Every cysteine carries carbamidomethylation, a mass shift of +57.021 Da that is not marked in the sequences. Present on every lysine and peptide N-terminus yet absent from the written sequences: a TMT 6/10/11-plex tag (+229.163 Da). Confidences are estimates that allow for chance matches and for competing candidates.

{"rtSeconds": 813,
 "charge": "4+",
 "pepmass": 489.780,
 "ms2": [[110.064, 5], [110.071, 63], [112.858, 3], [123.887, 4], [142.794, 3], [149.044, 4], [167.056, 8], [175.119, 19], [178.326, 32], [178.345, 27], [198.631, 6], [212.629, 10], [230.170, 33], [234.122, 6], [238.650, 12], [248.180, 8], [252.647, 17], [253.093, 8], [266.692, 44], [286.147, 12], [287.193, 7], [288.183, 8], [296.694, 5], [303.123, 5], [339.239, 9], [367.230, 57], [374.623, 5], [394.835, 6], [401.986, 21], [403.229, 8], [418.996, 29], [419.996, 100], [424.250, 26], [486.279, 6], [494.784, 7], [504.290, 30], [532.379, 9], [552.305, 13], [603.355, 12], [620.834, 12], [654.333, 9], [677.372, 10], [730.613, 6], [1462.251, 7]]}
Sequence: HHVLHDQNVDKR
Match confidence: firm
Molecular formula: C79[13C]8H140N26[15N]2O23 | Calculated monoisotopic mass: 1955.0855 Da | Bonds covered: 8 of 11 | From protein: 2-oxoglutarate dehydrogenase complex component E1 (OGDH, Q02218) | Location: 687-698 | Taxon: Homo sapiens | Observed mass: 1955.091 Da
Ions assigned:
110.071 H immonium
175.119 y1+
230.170 cleaved tag
252.647 b2++
253.093 internal-HD
266.692 y2++
339.239 a1+
367.230 b1+
486.279 b2-H2O+
494.784 y6++
504.290 b2+
532.379 y2+
552.305 y7++
603.355 b3+
620.834 y8++
677.372 y9++

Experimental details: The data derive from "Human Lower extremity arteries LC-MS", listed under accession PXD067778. The sample was taken from Homo sapiens. Conditions of this sample: material: lower extremity artery. Enzyme used for proteolysis: trypsin. Mass spectrometer: TripleTOF 5600. Fragmentation method: HCD.